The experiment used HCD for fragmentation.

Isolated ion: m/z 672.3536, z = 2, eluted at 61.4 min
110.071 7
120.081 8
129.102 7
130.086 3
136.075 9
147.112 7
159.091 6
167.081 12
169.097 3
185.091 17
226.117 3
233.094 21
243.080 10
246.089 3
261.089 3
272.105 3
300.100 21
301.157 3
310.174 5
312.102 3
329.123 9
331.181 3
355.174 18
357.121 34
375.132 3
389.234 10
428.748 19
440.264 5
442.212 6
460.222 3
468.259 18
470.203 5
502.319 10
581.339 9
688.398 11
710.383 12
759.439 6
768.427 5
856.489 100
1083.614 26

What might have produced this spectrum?
EMGGLPAWLLEK
How sure: confident

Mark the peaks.
147.112 -> y1, 389.234 -> y3, 502.319 -> y4, 688.398 -> y5, 759.439 -> y6, 856.489 -> y7, 428.748 -> y7(2+), 1083.614 -> y10, 261.089 -> b2, 375.132 -> b4, 129.102 -> y1-18, 130.086 -> y1-17, 243.080 -> b2-18, 300.100 -> b3-18, 357.121 -> b4-18, 470.203 -> b5-18, 233.094 -> a2, 169.097 -> internal-PA, 246.089 -> internal-MGG, 355.174 -> internal-PAW, 468.259 -> internal-LPAW, 581.339 -> internal-PAWLL, 710.383 -> internal-PAWLLE, 159.091 -> immonium W

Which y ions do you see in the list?
y1, y3, y4, y5, y6, y7 and y10.

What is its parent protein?
Beta-galactosidase (GLB1, P16278), residues 131 to 142.

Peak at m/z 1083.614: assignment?
m/z 1083.614 corresponds to y10, i.e. the last 10 residues (GGLPAWLLEK), charge 1+.